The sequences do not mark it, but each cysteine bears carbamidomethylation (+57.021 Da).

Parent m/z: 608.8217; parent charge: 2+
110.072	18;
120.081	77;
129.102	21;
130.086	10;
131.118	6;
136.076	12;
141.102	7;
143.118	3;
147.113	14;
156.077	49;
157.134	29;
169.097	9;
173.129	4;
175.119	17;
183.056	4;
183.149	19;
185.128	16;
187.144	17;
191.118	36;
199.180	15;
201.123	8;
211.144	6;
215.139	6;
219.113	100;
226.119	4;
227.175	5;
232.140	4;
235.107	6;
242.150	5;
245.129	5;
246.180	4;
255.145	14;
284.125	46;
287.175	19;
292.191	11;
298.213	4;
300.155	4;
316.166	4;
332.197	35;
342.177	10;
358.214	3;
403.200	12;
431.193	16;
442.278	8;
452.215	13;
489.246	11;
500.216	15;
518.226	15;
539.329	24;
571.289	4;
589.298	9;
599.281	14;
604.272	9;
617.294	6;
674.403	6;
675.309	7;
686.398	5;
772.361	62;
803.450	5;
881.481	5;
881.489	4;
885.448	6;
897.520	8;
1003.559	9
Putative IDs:
1) FAILPADFSVH (99%)
Molecular formula: C59H85N13O15 | Calculated monoisotopic mass: 1215.6288 Da | Precursor mass error: +0.0 ppm | Bond coverage: 9 of 10 | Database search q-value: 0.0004 | Precursor neutral mass: 1215.629 Da
Fragment assignments: immonium H (110.07) | immonium F (120.08) | internal-PA-CO (141.10) | y_1 (156.08) | internal-AI-CO (157.13) | internal-PA (169.10) | internal-LP-CO (183.15) | internal-AI (185.13) | a_2 (191.12) | internal-IL-CO (199.18) | internal-LP (211.14) | b_2 (219.11) | internal-IL (227.18) | internal-FS (235.11) | y_2 (255.15) | internal-PAD (284.13) | internal-AIL (298.21) | b_3 (332.20) | y_3 (342.18) | internal-PADF (431.19) | y_4 (489.25) | internal-PADFS (518.23) | y_5 (604.27) | internal-PADFSV (617.29) | y_6 (675.31) | y_7 (772.36) | y_8 (885.45)

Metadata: The study's record names Spodoptera frugiperda and Trichoplusia ni. Conditions of this sample: strain: Sf21; material: cells; extract: tryptic peptides, high pH reversed-phase prefractionated; method: MaxQuant Andromeda peak list, HCD FTMS. The digest was prepared with trypsin. Processing: isotope clusters collapsed and converted to charge 1; other peaks left as measured.